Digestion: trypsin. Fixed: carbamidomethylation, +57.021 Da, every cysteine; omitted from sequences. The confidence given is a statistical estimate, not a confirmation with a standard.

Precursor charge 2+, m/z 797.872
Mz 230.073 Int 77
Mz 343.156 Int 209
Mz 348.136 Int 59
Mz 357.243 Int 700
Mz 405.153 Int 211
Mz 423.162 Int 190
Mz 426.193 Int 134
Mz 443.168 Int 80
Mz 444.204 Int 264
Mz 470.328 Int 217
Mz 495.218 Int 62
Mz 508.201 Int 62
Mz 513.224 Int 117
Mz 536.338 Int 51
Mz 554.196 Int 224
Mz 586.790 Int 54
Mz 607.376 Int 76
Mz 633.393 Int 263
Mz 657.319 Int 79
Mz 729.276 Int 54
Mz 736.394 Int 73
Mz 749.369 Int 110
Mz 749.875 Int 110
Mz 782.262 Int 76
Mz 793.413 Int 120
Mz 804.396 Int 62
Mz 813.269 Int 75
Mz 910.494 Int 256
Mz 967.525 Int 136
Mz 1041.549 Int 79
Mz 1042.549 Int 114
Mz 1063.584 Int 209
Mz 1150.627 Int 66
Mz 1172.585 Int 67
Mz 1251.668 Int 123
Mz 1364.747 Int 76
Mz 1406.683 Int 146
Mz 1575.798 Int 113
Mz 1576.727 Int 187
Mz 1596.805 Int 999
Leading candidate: GMFSMMNYYLPLK, 99%
Mods: none
Calculated monoisotopic mass: 1593.7394 Da
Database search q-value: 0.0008
Measured neutral mass: 1593.729 Da
Fragment annotation: 357.24 y3, 470.33 y4, 633.39 y5, 910.49 y7, 1041.55 y8, 1172.59 y9, 586.79 y9++, 1406.68 y11, 423.16 b4, 554.20 b5, 405.15 b4-H2O, 782.26 b7-NH3